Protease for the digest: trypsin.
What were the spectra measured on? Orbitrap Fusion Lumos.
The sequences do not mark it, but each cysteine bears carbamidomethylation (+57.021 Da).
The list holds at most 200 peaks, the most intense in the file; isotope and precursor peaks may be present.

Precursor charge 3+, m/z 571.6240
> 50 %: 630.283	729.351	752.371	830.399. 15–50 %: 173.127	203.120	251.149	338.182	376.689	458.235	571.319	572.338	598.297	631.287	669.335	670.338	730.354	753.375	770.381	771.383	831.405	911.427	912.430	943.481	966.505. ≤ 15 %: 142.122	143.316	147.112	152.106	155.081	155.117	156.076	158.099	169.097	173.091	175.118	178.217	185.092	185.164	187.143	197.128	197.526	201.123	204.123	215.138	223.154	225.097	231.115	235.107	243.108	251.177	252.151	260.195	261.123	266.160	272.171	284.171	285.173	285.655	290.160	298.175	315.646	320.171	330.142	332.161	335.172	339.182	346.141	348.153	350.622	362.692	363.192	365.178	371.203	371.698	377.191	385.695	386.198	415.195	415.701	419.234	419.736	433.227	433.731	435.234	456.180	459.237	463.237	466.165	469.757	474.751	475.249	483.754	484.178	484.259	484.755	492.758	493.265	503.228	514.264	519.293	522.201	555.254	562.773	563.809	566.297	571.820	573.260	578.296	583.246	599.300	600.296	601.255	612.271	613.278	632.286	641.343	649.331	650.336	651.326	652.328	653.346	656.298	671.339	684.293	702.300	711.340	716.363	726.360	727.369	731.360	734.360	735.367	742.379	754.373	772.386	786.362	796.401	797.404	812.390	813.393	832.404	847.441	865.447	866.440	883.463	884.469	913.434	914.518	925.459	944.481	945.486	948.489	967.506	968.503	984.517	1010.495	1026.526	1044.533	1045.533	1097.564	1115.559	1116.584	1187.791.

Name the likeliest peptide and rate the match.
* HLSPYATLTVGDSSHK (confident)

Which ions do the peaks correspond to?
147.112 -> y1; 155.081 -> int(AT-H2O); 173.091 -> int(AT); 173.127 -> int(LS-CO); 185.092 -> int(SP); 187.143 -> int(TL-CO); 197.128 -> int(TL-H2O); 201.123 -> int(LS); 215.138 -> int(TL); 223.154 -> a2; 225.097 -> int(SH); 235.107 -> int(YA); 251.149 -> b2; 252.151 -> b2 M+1; 261.123 -> int(PY); 266.160 -> y2-H2O; 284.171 -> y2; 285.173 -> y2 M+1; 298.175 -> int(LSP); 315.646 -> y6^2; 320.171 -> b3-H2O; 330.142 -> int(SPY-H2O); 332.161 -> int(PYA); 335.172 -> b6^2; 338.182 -> b3; 339.182 -> b3 M+1; 348.153 -> int(SPY); 365.178 -> y7^2; 371.203 -> y3; 376.689 -> b7-H2O^2; 377.191 -> b7-H2O^2 M+1; 385.695 -> b7^2; 386.198 -> b7^2 M+1; 415.701 -> y8^2; 433.227 -> b8-H2O^2; 433.731 -> b8-H2O^2 M+1; 435.234 -> b4; 458.235 -> y4; 459.237 -> y4 M+1; 463.237 -> y9-H2O^2; 483.754 -> b9-H2O^2; 484.259 -> b9-H2O^2 M+1; 492.758 -> b9^2; 555.254 -> y5-H2O; 573.260 -> y5; 598.297 -> b5; 599.300 -> b5 M+1; 612.271 -> y6-H2O; 613.278 -> y6-H2O M+1; 630.283 -> y6; 631.287 -> y6 M+1; 632.286 -> y6 M+2; 641.343 -> a6; 651.326 -> b6-H2O; 652.328 -> b6-H2O M+1; 669.335 -> b6; 670.338 -> b6 M+1; 671.339 -> b6 M+2; 711.340 -> y7-H2O; 729.351 -> y7; 730.354 -> y7 M+1; 731.360 -> y7 M+2; 752.371 -> b7-H2O; 753.375 -> b7-H2O M+1; 754.373 -> b7-H2O M+2; 770.381 -> b7; 771.383 -> b7 M+1; 772.386 -> b7 M+2; 812.390 -> y8-H2O; 813.393 -> y8-H2O M+1; 830.399 -> y8; 831.405 -> y8 M+1; 832.404 -> y8 M+2; 865.447 -> b8-H2O; 883.463 -> b8; 884.469 -> b8 M+1; 943.481 -> y9; 944.481 -> y9 M+1; 945.486 -> y9 M+2; 966.505 -> b9-H2O; 967.506 -> b9-H2O M+1; 968.503 -> b9-H2O M+2; 984.517 -> b9; 1026.526 -> y10-H2O; 1044.533 -> y10; 1045.533 -> y10 M+1; 1097.564 -> y11-H2O; 1115.559 -> y11

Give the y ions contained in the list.
y1, y2, y3, y4, y5, y6, y7, y8, y9, y10 and y11.

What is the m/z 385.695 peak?
At m/z 385.695 the ion is b7^2, which denotes the first 7 residues (HLSPYAT), charge 2+.

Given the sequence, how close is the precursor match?
Error -1.6 ppm vs. calculated m/z 571.6249.

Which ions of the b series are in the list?
b2, b3, b4, b5, b6, b7, b8 and b9.